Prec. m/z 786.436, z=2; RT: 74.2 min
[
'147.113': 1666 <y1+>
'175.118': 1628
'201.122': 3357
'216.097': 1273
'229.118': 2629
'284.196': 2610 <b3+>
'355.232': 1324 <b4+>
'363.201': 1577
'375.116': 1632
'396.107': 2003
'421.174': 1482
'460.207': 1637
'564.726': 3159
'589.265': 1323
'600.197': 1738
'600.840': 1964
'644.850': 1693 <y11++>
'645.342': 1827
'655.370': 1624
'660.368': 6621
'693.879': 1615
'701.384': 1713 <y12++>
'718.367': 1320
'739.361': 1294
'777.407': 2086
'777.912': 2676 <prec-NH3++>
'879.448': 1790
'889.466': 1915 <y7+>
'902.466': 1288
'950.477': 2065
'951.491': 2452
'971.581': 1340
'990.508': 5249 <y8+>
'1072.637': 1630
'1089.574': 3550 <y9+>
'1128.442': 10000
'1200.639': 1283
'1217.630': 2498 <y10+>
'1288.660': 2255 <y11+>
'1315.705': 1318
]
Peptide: GLIAQVTNEEEIKK (confidence 0.99)
Elemental formula: C68H118N18O24; Share of listed intensity explained: 29%; Backbone bonds with an ion: 7 of 13; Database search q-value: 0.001; Precursor neutral mass: 1570.857 Da; Order not shown by the fragments: G1-L2, N8-K13

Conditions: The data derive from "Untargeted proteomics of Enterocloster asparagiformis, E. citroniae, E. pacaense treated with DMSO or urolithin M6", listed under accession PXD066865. The protease used was trypsin. Run on Orbitrap Fusion.